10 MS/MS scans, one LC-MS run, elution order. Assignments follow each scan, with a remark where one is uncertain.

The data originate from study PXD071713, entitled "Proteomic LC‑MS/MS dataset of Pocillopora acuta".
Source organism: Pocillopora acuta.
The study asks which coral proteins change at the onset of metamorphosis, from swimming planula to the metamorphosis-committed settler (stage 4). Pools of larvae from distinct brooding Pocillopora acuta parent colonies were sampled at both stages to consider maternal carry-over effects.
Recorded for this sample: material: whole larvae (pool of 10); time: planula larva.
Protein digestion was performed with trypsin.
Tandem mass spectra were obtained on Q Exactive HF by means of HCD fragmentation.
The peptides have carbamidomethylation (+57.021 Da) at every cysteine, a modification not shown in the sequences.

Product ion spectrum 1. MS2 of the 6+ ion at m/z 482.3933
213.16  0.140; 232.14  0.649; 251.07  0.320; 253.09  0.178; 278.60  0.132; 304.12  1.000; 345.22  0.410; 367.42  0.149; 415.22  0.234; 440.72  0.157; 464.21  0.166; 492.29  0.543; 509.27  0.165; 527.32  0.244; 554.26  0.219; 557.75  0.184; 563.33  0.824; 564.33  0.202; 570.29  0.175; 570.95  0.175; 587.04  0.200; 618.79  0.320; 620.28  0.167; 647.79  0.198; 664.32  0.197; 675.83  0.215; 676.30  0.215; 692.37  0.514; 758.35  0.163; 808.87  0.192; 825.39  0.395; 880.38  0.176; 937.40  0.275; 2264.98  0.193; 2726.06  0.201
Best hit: VSDEDHYKKGEHNLEYDHEAFLGR picked at isotope +1 [0.85] / VSDEDHYKKGEHN(+0.98)LEYDHEAFLGR [0.05]
The extra dalton could be deamidation or an isotope peak.
Marked peaks for the first candidate: 563.33 -> y5, 232.14 -> y2, 492.29 -> y4, 692.37 -> y6, 345.22 -> y3, 618.79 -> y10++, 415.22 -> y7++, 554.26 -> y9++

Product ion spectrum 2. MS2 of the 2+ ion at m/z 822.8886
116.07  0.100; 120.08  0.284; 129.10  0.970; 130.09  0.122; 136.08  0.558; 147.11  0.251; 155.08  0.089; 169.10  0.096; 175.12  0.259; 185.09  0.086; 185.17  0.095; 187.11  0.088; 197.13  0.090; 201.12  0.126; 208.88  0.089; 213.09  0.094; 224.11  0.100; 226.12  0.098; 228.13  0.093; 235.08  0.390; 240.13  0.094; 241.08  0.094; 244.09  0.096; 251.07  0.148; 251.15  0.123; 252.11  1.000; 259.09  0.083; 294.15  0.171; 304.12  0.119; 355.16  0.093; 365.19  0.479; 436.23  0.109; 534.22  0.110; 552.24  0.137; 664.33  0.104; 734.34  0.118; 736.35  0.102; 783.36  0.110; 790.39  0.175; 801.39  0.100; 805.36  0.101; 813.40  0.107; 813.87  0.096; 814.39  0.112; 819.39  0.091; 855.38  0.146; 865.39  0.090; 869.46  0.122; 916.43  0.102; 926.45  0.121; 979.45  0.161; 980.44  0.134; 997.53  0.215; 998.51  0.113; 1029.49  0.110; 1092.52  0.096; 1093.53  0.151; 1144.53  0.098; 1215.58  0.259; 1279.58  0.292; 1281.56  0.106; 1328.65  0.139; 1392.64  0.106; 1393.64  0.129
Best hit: NHIADIDEAIEEM(+15.99)K picked at isotope +1 [0.99]
Marked peaks: 252.11 -> b2, 129.10 -> y1-H2O, 365.19 -> b3, 235.08 -> b2-NH3, 1279.58 -> y11, 1215.58 -> y11-CH4SO, 147.11 -> y1, 790.39 -> precursor-CH4SO++, 294.15 -> y2, 979.45 -> b9, 1093.53 -> b10 iso1, 552.24 -> y4, 980.44 -> y8, 1393.64 -> y12 iso1, 130.09 -> y1-NH3, 534.22 -> b5-NH3, 436.23 -> b4, 1392.64 -> y12, 664.33 -> b6, 736.35 -> y6, 224.11 -> a2, 1144.53 -> y10-CH4SO, 1092.52 -> b10, 813.87 -> precursor-NH3++, 865.39 -> y7

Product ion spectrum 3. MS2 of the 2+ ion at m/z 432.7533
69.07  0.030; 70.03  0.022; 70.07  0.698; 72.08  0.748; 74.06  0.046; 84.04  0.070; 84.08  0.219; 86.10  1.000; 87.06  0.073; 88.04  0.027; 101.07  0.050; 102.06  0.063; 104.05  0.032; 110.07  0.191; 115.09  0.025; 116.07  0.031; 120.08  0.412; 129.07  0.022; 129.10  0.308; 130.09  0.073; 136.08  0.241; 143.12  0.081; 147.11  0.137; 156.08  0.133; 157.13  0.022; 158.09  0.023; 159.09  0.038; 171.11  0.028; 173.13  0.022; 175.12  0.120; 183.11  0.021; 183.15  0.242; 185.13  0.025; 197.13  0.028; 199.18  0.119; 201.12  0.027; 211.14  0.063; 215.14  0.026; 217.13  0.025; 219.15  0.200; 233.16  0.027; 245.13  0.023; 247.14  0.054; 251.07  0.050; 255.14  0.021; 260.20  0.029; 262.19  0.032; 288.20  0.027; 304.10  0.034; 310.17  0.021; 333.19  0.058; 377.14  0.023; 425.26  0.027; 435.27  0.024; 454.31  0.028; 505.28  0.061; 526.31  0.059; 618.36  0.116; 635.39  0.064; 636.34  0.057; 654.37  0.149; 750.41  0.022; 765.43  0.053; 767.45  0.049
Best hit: PIQTHIR [0.90] / VFLATWK [0.05]
Another sequence also explains some of the peaks.
Marked peaks for the first candidate: 86.10 -> imm. L/I, 70.07 -> imm. P, 183.15 -> a2, 110.07 -> imm. H, 654.37 -> y5, 175.12 -> y1, 84.04 -> imm. Q-NH3, 211.14 -> b2, 526.31 -> y4, 101.07 -> imm. Q, 767.45 -> y6, 74.06 -> imm. T, 425.26 -> y3, 288.20 -> y2, 158.09 -> y1-NH3, 255.14 -> y4-NH3++

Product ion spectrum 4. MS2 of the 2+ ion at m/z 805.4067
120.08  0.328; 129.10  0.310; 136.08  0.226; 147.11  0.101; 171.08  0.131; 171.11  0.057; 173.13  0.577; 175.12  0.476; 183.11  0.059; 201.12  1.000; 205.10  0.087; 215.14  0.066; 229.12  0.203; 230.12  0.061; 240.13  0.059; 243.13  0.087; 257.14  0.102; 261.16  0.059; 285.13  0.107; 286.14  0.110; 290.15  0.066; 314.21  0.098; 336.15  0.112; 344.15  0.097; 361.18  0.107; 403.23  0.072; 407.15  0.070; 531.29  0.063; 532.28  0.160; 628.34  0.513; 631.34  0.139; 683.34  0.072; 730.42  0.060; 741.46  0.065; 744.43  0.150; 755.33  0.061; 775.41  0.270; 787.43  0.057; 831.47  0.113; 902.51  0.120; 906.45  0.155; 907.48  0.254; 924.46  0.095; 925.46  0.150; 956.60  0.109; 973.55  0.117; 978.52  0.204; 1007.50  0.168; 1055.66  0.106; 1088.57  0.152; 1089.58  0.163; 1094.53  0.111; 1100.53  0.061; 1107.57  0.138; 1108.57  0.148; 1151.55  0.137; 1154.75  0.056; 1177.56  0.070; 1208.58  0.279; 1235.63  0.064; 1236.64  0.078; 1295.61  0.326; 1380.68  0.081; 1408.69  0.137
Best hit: DLGSQEAYLVEIDR picked at isotope +2 [0.99]
Marked peaks: 201.12 -> a2, 175.12 -> y1, 907.48 -> y7, 136.08 -> imm. Y, 978.52 -> y8, 229.12 -> b2, 1089.58 -> y9-H2O, 532.28 -> y4, 744.43 -> y6, 1108.57 -> y9 iso1, 631.34 -> y5, 1107.57 -> y9, 286.14 -> b3, 1236.64 -> y10 iso1, 403.23 -> y3, 290.15 -> y2, 1235.63 -> y10

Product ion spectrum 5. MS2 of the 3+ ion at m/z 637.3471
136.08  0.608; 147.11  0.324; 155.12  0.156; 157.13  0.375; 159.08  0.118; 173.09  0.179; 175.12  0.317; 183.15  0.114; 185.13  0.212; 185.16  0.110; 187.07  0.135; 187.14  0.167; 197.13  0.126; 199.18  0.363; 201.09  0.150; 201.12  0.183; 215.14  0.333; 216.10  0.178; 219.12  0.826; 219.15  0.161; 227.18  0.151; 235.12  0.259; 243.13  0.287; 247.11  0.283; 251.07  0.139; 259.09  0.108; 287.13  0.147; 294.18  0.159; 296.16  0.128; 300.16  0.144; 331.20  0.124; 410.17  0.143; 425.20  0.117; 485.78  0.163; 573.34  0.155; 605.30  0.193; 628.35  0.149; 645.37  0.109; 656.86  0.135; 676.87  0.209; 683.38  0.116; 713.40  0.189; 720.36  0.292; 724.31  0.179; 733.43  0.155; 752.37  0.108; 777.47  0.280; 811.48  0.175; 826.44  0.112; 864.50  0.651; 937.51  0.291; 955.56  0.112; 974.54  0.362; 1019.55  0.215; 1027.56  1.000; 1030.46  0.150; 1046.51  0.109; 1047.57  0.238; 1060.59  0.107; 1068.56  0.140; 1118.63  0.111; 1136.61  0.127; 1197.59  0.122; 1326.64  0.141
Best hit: EALEIPHVSVLM(+15.99)GANLAK picked at isotope +2 [0.99]
Marked peaks: 147.11 -> y1, 720.36 -> y7, 1019.55 -> y10, 676.87 -> y13++, 201.12 -> y2-NH3, 173.09 -> a2, 573.34 -> y6, 733.43 -> y14++, 201.09 -> b2, 628.35 -> y12++, 296.16 -> b3-H2O, 425.20 -> b4-H2O, 955.56 -> y10-CH4SO, 1118.63 -> y11

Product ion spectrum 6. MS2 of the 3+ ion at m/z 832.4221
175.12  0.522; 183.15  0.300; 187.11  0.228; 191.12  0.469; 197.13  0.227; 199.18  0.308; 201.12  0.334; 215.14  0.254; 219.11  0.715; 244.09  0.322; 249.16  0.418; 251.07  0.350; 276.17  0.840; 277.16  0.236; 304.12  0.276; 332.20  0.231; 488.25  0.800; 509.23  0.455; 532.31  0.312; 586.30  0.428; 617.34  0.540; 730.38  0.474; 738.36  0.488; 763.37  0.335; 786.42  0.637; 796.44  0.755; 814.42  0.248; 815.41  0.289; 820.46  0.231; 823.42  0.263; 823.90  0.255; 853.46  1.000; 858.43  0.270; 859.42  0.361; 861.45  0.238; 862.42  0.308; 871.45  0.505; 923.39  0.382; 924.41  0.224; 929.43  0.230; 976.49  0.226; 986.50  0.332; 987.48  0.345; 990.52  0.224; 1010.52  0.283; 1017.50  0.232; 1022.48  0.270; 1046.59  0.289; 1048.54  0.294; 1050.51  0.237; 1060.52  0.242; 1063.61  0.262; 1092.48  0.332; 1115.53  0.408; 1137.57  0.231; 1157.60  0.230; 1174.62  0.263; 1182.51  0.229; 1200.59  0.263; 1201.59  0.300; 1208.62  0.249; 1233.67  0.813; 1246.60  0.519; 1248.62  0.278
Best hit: FAIFTKPNYQGLQQQ(+0.98)LEPDTR [0.45] / FAIFTKPNYQGLQ(+0.98)QQLEPDTR [0.35] / FAIFTKPNYQGLQQ(+0.98)QLEPDTR [0.15]
The fragments leave the site open.
Marked peaks for the first candidate: 276.17 -> y2, 488.25 -> y4, 219.11 -> b2, 175.12 -> y1, 730.38 -> y6, 191.12 -> a2, 1115.53 -> y9, 859.42 -> y7, 987.48 -> y8, 332.20 -> b3

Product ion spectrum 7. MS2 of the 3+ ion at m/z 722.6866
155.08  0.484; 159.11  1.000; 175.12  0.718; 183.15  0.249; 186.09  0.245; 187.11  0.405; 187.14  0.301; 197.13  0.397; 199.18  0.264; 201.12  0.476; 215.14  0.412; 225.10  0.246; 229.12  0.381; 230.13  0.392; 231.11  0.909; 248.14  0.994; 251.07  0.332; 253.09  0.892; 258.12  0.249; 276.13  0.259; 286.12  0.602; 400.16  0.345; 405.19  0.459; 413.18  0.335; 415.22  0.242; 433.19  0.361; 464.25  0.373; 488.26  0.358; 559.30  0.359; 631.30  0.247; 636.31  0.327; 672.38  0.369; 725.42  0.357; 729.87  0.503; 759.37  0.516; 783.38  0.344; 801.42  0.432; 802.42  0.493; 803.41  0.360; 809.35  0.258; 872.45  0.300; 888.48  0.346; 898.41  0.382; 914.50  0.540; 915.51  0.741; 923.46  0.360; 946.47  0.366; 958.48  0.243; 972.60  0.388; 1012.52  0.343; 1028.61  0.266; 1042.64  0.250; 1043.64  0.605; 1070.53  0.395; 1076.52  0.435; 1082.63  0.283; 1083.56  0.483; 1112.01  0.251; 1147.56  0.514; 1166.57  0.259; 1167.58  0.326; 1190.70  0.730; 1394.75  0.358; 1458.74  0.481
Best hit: RPLCVVYYDVDFGFEQR picked at isotope +3 [0.90]
Marked peaks: 175.12 -> y1, 898.41 -> y7, 725.42 -> b6, 888.48 -> b7, 783.38 -> y6, 636.31 -> y5, 1167.58 -> b9 iso1, 1166.57 -> b9

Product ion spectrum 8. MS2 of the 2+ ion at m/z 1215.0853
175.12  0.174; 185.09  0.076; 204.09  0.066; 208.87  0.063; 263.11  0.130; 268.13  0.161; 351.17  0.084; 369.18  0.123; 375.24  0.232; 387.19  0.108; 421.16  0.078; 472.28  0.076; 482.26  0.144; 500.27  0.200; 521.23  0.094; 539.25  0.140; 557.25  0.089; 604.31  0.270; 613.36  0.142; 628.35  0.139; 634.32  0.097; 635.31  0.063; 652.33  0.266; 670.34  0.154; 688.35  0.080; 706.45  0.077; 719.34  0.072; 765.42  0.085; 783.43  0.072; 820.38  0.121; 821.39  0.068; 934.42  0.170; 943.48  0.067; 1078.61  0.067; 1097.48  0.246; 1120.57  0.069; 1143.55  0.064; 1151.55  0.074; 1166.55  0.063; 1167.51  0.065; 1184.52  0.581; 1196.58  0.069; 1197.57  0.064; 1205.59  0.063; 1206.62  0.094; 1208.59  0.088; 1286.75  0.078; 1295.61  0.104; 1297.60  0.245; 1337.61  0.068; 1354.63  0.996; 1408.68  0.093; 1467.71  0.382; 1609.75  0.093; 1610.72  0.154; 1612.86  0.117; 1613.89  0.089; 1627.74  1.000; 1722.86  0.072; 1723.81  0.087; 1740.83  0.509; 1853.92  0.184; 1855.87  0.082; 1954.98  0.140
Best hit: STPSTTLICLGLSYNTDNDSLR picked at isotope +1 [0.98]
Marked peaks: 1627.74 -> y14, 1354.63 -> y12, 1184.52 -> y10, 1740.83 -> y15, 1467.71 -> y13, 604.31 -> y5, 1097.48 -> y9, 1297.60 -> y11, 375.24 -> y3, 500.27 -> internal PSTTL, 1853.92 -> y16, 175.12 -> y1, 934.42 -> y8, 268.13 -> b3-H2O, 1610.72 -> y14-NH3, 670.34 -> b7-H2O, 613.36 -> internal PSTTLI, 820.38 -> y7, 387.19 -> internal TPST, 557.25 -> b6-H2O, 1723.81 -> y15-NH3, 688.35 -> b7, 185.09 -> internal PS, 719.34 -> y6, 783.43 -> b8-H2O, 1337.61 -> y12-NH3, 1205.59 -> precursor-H2O++

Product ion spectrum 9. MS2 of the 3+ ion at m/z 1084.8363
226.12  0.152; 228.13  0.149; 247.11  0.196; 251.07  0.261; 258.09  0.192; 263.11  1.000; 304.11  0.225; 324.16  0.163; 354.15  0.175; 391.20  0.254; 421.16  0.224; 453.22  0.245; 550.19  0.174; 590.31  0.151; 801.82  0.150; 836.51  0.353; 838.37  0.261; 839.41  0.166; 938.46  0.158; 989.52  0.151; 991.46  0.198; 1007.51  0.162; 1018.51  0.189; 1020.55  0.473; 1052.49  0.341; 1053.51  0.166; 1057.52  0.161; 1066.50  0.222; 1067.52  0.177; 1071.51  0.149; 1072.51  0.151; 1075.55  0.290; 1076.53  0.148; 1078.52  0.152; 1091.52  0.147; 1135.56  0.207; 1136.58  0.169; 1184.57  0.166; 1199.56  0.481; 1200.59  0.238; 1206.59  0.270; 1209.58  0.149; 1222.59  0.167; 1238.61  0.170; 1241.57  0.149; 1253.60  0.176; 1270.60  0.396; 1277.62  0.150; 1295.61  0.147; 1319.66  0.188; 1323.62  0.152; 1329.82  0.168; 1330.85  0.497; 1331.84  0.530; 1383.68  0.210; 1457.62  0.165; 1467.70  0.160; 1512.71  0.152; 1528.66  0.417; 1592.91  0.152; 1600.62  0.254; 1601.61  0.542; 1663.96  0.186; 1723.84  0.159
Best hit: GNNSFEVYFDHFAPGSVIAFDVTM(+15.99)ETNVK picked at isotope +1 [0.90]
Marked peaks: 1199.56 -> y10, 1270.60 -> y11, 1052.49 -> y9, 1383.68 -> y12, 1135.56 -> y10-CH4SO, 991.46 -> b18++, 1723.84 -> y16, 590.31 -> y5

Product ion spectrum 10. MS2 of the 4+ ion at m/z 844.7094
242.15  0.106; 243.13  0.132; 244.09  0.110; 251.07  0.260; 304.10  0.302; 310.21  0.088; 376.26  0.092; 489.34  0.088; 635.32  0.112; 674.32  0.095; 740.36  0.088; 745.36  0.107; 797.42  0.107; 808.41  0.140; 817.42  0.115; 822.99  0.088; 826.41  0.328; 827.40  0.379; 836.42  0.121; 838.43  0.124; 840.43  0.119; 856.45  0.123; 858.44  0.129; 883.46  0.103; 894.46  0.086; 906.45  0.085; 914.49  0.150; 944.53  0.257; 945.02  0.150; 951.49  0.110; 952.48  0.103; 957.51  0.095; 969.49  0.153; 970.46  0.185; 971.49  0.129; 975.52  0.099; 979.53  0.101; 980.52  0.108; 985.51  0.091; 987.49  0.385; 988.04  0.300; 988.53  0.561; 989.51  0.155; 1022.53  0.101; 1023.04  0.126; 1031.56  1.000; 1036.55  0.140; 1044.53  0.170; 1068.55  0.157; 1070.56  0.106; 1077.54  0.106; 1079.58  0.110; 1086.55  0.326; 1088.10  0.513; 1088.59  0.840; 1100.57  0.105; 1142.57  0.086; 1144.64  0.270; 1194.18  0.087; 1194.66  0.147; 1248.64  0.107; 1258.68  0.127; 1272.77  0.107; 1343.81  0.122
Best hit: VMSLNEALEVIISSNEETAASLKNDLLLTKK picked at isotope +2 [0.90]
Marked peaks: 1031.56 -> y19++, 988.53 -> y18++ iso1, 1088.10 -> y20++, 987.49 -> b9, 1086.55 -> b10, 988.04 -> y18++, 1144.64 -> y21++, 944.53 -> y17++, 970.46 -> b9-NH3, 1068.55 -> b10-H2O, 969.49 -> b9-H2O, 243.13 -> internal LE, 858.44 -> b8, 1258.68 -> y23++, 1023.04 -> y19-NH3++, 1343.81 -> y12, 840.43 -> b8-H2O, 1079.58 -> y20-NH3++, 244.09 -> internal NE, 745.36 -> b7, 1272.77 -> y11, 979.53 -> y18-NH3++, 674.32 -> b6, 376.26 -> y3, 822.99 -> y15++, 489.34 -> y4, 1194.18 -> y22++